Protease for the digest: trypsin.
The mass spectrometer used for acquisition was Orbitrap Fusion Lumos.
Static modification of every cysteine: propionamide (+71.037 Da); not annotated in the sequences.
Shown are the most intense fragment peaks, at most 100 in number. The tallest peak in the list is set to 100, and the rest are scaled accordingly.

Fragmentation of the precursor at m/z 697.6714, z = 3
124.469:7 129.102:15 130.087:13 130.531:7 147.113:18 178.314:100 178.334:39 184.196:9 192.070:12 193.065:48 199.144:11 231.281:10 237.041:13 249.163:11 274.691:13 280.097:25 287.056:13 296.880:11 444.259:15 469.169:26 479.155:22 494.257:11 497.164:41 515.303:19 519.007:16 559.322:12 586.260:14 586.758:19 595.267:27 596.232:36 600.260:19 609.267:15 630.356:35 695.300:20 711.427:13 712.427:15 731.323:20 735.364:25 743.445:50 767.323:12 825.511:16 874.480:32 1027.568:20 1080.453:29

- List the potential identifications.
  {"EDDHVVVDGNHMLAGQNLK": "99%"}

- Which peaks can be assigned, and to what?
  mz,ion
147.11,y_1+
559.32,y_5+
630.36,y_6+
743.45,y_7+
874.48,y_8+
497.16,b_4+
596.23,b_5+
695.30,b_6+
1080.45,b_10+
609.27,b_11++
731.32,b_13++
129.10,y_1-H2O+
130.09,y_1-NH3+
479.16,b_4-H2O+
600.26,b_11-H2O++
469.17,a_4+